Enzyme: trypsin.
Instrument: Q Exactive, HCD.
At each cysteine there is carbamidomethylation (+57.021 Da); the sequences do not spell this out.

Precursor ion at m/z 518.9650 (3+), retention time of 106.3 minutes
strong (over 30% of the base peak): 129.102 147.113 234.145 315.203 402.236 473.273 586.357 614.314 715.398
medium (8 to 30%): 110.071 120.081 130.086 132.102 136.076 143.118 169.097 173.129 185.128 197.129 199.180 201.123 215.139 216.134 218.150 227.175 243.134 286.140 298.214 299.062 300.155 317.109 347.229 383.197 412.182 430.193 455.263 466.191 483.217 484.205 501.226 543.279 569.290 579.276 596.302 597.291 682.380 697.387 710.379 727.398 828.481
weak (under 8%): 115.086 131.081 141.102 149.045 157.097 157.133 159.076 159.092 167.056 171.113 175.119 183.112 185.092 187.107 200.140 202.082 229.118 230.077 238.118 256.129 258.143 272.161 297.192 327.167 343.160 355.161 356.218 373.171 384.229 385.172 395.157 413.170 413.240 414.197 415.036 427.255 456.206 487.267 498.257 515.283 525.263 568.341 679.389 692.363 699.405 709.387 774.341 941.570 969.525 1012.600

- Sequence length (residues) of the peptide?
  The peptide is 15 residues long.

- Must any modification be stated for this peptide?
  None to report.

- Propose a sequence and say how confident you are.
  LSNDIALIELASPAK (confidence 99%)

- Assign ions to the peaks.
  y1 = 147.113 | y2 = 218.150 | y3 = 315.203 | y4 = 402.236 | y5 = 473.273 | y6 = 586.357 | y7 = 715.398 | y8 = 828.481 | y9 = 941.570 | y10 = 1012.600 | b2 = 201.123 | b4 = 430.193 | b5 = 543.279 | b6 = 614.314 | b7 = 727.398 | b9 = 969.525 | y1-H2O = 129.102 | y1-NH3 = 130.086 | y2-H2O = 200.140 | y3-H2O = 297.192 | y4-H2O = 384.229 | y5-H2O = 455.263 | y6-H2O = 568.341 | y7-H2O = 697.387 | b2-H2O = 183.112 | b4-H2O = 412.182 | b4-NH3 = 413.170 | b5-H2O = 525.263 | b6-H2O = 596.302 | b6-NH3 = 597.291 | b7-H2O = 709.387 | b7-NH3 = 710.379 | a2 = 173.129 | a5 = 515.283 | a7 = 699.405 | internal AS-CO = 131.081 | internal PA-CO = 141.102 | internal SP-CO = 157.097 | internal IA-CO = 157.133 | internal AS = 159.076 | internal PA = 169.097 | internal SP = 185.092 | internal IA = 185.128 | internal LI-CO = 199.180 | internal SN = 202.082 | internal IE-CO = 215.139 | internal LI = 227.175 | internal DI = 229.118 | internal ND = 230.077 | internal ASP-H2O = 238.118 | internal IE = 243.134 | internal ASP = 256.129 | internal LAS = 272.161 | internal IAL = 298.214 | internal DIA = 300.155 | internal SND = 317.109 | internal ASPA = 327.167 | internal NDI = 343.160 | internal LIE = 356.218 | internal DIAL = 413.240 | internal NDIA = 414.197 | internal ALIE = 427.255

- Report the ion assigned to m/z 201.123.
  m/z 201.123: b2, the first 2 residues (LS), charge 1+.